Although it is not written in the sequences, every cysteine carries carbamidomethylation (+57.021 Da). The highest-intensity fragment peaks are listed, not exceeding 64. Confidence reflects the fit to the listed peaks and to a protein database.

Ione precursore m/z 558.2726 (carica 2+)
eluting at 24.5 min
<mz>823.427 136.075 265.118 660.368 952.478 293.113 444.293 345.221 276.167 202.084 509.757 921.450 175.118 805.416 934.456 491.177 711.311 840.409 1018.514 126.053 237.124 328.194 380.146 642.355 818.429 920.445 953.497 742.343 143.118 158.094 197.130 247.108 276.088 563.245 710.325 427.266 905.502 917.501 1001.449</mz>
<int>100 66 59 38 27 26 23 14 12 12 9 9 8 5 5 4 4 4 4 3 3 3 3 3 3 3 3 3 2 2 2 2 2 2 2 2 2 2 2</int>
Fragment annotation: y1 175.12 | y3 345.22 | y4 444.29 | y6 660.37 | y7 823.43 | y8 952.48 | b2 293.11 | y1-17 158.09 | y3-17 328.19 | y4-17 427.27 | y6-18 642.36 | y7-18 805.42 | y8-18 934.46 | a2 265.12 | int(YTD) 380.15 | immonium Y 136.08
Candidate: YEYTDVGLR
Estimated confidence: 99%
Modifications: none | Elemental formula: C50H74N12O17 | Monoisotopic mass: 1114.5295 Da | Precursor error: +1.0 ppm | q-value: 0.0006 | Protein: Purple acid phosphatase (LOC101491076, A0A1S2YQQ3) | Protein positions: 198-206 | Species: Cicer arietinum | Order not fixed by the main ion series: T4-D5, G7-L8

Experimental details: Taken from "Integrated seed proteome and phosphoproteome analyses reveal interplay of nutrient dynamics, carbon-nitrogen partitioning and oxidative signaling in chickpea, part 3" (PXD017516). Origin (species): Cicer arietinum. Protease for the digest: trypsin. Measurements were performed with TripleTOF 6600 as the instrument.